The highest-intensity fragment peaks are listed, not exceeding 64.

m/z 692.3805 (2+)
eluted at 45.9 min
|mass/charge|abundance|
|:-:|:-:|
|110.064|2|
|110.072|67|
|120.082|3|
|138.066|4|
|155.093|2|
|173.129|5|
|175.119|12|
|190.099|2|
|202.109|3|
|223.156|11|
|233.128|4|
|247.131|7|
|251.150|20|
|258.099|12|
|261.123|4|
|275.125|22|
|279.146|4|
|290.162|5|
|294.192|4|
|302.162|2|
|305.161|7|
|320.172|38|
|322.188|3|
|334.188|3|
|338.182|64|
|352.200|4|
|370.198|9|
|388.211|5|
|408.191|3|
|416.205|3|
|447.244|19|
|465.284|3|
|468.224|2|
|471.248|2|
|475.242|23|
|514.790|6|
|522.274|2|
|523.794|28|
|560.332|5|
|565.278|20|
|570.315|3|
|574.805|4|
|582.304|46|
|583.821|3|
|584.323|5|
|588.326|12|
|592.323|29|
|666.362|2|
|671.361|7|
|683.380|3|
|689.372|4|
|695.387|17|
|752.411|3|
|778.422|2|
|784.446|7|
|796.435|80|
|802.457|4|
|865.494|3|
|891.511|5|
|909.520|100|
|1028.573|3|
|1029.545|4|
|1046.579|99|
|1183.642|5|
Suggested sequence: SLHHLTIPYFR
ID confidence: almost certain
Mods: none
Calculated mass: 1382.7459 Da
Bonds covered: 8 of 10
From protein: Alpha-1-antichymotrypsin (SERPINA3, P01011)
Protein positions: 245-255
Neutral mass: 1382.746 Da
Fragment annotation:
immonium H: 110.072
immonium F: 120.082
a2: 173.129
y1: 175.119
int(LH-CO): 223.156
int(PY-CO): 233.128
int(HH-CO): 247.131
int(LH): 251.150
int(PY): 261.123
int(HH): 275.125
y2-NH3: 305.161
b3-H2O: 320.172
y2: 322.188
int(HLT-H2O): 334.188
b3: 338.182
int(HLT): 352.200
int(LHH): 388.211
int(PYF): 408.191
a4: 447.244
int(HLTI): 465.284
y3-NH3: 468.224
b4: 475.242
y8-H2O^2: 514.790
y8^2: 523.794
a5: 560.332
y4-NH3: 565.278
b5-H2O: 570.315
y4: 582.304
b5: 588.326
y9^2: 592.323
b6-H2O: 671.361
precursor-H2O^2: 683.380
b6: 689.372
y5: 695.387
y6-H2O: 778.422
b7-H2O: 784.446
y6: 796.435
b7: 802.457
y7-H2O: 891.511
y7: 909.520
y8-H2O: 1028.573
y8-NH3: 1029.545
y8: 1046.579
y9: 1183.642

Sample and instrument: The origin of the sample is Homo sapiens. Frag. method: HCD.